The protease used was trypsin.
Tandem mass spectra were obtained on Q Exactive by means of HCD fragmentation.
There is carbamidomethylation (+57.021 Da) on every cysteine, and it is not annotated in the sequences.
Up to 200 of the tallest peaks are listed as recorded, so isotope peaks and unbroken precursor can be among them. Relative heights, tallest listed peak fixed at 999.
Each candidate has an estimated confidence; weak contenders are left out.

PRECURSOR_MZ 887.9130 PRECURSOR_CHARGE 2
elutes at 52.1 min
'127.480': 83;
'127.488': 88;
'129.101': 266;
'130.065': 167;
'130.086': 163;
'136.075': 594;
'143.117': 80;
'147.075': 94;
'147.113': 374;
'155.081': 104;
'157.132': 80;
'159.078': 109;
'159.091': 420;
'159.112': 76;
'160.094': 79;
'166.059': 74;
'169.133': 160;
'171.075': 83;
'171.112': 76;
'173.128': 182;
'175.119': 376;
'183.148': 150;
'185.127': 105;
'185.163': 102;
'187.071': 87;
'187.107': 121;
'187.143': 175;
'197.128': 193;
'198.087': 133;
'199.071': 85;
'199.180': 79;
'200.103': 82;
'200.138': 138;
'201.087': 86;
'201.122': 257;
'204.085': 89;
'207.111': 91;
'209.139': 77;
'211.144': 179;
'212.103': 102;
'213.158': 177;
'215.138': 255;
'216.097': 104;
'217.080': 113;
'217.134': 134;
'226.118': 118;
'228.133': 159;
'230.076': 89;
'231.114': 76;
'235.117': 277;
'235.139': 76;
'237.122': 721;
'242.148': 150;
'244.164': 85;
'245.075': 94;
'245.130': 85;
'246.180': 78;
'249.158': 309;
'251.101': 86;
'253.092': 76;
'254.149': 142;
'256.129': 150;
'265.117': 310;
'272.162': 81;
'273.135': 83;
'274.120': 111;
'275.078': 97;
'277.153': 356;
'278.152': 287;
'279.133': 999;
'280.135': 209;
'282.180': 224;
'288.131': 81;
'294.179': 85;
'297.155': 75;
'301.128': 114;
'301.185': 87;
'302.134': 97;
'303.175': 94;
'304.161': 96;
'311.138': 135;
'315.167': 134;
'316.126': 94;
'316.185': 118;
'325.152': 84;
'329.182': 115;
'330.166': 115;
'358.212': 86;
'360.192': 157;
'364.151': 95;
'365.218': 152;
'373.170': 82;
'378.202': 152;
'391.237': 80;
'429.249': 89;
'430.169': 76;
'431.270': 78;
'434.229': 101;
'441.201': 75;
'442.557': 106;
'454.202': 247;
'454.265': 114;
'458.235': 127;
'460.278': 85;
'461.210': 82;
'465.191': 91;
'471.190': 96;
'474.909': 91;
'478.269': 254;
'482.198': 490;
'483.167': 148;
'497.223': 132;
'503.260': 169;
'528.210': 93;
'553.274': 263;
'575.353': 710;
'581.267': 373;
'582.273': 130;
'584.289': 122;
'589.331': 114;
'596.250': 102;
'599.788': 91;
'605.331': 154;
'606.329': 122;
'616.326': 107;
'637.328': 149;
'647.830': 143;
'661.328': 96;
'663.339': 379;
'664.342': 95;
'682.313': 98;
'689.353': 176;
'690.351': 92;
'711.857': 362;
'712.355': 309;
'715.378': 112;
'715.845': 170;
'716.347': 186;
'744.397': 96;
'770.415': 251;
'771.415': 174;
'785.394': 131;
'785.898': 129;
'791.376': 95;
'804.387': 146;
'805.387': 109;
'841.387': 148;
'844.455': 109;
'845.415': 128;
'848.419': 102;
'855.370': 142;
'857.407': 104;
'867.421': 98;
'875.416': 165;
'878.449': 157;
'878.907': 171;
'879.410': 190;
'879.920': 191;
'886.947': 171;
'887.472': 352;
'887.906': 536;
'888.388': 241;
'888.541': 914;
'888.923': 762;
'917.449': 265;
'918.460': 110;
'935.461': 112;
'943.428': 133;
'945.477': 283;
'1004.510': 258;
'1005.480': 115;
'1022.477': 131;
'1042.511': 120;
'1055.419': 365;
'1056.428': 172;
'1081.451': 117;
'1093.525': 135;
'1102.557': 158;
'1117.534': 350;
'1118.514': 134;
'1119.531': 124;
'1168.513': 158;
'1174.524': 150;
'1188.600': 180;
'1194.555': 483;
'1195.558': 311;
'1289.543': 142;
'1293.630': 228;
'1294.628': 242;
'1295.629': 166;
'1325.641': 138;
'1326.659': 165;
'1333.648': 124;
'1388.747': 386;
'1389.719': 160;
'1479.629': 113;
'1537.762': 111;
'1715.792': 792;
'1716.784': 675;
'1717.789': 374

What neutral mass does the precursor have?
1773.811 Da, calculated as (m/z − 1.00728) × 2.

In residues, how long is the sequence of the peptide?
16 residues long.

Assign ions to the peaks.
y_1-H2O (129.10), y_1-NH3 (130.09), y_1 (147.11), b_2 (159.08), b_3-H2O (198.09), b_3 (216.10), y_2 (278.15), y_3 (391.24), a_5 (454.20), y_4 (478.27), b_5 (482.20), a_6 (553.27), b_6 (581.27), b_6 13C (582.27), b_7 (682.31), y_12^2+ (715.85), y_12^2+ 13C (716.35), prec-H2O^2+ (878.91), prec-H2O^2+ 13C (879.41), prec-H2O^2+ 13C2 (879.92), prec^2+ (887.91), b_10 (1055.42), b_10 13C (1056.43), b_11 (1168.51), y_10 (1194.56), y_10 13C (1195.56), y_11 (1293.63), y_11 13C (1294.63), y_11 13C2 (1295.63)

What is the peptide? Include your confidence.
ASGEHVTDEEIESLMK
Confidence: 0.99
Lower-ranked matches: n/a

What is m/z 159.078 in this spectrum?
Peak m/z 159.078 -> b_2: the first 2 residues (AS), charge 1+.

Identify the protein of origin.
Troponin C, skeletal muscle (TNNC2, P02585), residues 122 to 137.

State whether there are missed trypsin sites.
None.